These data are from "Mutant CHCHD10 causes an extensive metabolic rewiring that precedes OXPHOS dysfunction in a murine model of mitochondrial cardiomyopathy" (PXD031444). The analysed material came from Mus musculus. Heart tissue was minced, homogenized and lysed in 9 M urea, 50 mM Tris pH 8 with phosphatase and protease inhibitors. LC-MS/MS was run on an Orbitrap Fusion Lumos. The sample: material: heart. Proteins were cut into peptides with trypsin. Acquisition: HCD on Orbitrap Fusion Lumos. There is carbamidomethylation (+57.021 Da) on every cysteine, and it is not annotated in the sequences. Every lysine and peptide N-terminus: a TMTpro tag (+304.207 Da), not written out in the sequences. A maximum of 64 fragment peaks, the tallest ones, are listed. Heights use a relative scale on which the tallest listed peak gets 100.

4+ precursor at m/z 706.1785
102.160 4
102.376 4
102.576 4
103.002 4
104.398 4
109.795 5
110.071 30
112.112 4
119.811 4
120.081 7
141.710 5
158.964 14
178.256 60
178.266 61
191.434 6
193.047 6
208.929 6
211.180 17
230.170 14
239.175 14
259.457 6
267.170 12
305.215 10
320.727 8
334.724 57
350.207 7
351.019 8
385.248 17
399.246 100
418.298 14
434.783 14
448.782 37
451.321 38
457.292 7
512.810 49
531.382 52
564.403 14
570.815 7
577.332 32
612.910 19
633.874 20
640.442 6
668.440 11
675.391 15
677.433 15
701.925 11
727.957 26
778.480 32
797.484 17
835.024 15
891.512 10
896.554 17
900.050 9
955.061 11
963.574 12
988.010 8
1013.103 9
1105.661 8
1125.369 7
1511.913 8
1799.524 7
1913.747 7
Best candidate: LLHEVQELTTEVEKIK
Certainty: 99%
Not ruled out: none
Theoretical neutral mass: 2820.6782 Da; Share of listed intensity explained: 63%; Backbone bonds with an ion: 13 of 15; Protein match: Dynactin subunit 2 (Dctn2, Q99KJ8); Location: 106-121; Organism: Mus musculus; Observed mass: 2820.685 Da; Residues the ladder does not order: V12-K14
Matched peaks: imm H (110.071), intact tag (305.215), b3 2+ (334.724), b4 2+ (399.246), b1 (418.298), b5 2+ (448.782), y1 (451.321), b6 2+ (512.810), b2 (531.382), y2 (564.403), b7 2+ (577.332), y5 2+ (612.910), b8 2+ (633.874), a3 (640.442), b3 (668.440), b9-H2O 2+ (675.391), y6 2+ (677.433), parent-NH3 4+ (701.925), y7 2+ (727.957), y8 2+ (778.480), b4 (797.484), y9 2+ (835.024), b5 (896.554), y11-NH3 2+ (955.061), y11 2+ (963.574), y12 2+ (1013.103)